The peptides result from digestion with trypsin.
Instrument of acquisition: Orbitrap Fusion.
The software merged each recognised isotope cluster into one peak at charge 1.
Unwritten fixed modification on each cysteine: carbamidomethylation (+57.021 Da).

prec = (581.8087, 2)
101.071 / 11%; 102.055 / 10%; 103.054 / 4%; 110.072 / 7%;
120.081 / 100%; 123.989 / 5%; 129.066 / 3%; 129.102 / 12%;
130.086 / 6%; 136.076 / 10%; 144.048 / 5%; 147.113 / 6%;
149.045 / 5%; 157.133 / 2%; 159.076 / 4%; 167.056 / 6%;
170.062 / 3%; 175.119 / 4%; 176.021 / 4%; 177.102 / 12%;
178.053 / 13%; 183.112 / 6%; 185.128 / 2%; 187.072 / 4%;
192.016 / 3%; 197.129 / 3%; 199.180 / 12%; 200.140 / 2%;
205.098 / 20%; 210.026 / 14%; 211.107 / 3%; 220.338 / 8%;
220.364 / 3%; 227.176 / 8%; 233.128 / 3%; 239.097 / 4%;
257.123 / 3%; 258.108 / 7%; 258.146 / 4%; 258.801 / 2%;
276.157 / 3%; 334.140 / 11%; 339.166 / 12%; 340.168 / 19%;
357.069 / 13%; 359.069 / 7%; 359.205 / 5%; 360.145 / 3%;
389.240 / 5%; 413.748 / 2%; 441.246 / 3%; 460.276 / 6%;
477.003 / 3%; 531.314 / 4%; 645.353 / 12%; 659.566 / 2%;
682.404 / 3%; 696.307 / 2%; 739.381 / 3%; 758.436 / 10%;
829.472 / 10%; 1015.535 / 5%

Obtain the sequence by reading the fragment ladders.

Precursor m/z 581.8087 at 2+ works out to 1161.603 Da neutral mass.

We read the y series from the C-terminus, starting from water plus a proton (19.018):
y1 147.113: +128.095 = K
y2 276.157: +129.044 = E
y3 389.240: +113.083 = L/I
y4 460.276: +71.036 = A
y5 531.314: +71.038 = A
y6 645.353: +114.039 = N
y7 758.436: +113.083 = L/I
y8 829.472: +71.036 = A
y(n) 1015.535: +186.063 = tentatively W, or A + D, or E + G, order unknown
Subtracting the last y ion from MH+: 147.08 = F

b ladder (N-terminus first), start = proton (1.007):
b2 205.098: +204.091 = tentatively F + G, order unknown
b3 334.140: +129.042 = E

From b 205.098, y 1015.535 and the neutral mass: 57.02 = G

Record: peptide FGEALNAALEK, matched; mass 1161.603 Da, calculated. Caveat: nothing in these steps tells L from I.

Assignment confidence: almost certain
Peak annotations:
- imm. F, 120.081
- b2, 205.098
- y6, 645.353
- a2, 177.102
- y1-H2O, 129.102
- b3, 334.140
- imm. E, 102.055
- y7, 758.436
- y8, 829.472
- internal GEA, 258.108
- y1, 147.113
- y1-NH3, 130.086
- y4, 460.276
- y3, 389.240
- y10, 1015.535
- internal GE, 187.072
- internal GE-CO, 159.076
- y2-H2O, 258.146
- y5, 531.314
- internal NAA, 257.123
- y2, 276.157
- internal AL-CO, 157.133
- internal AL, 185.128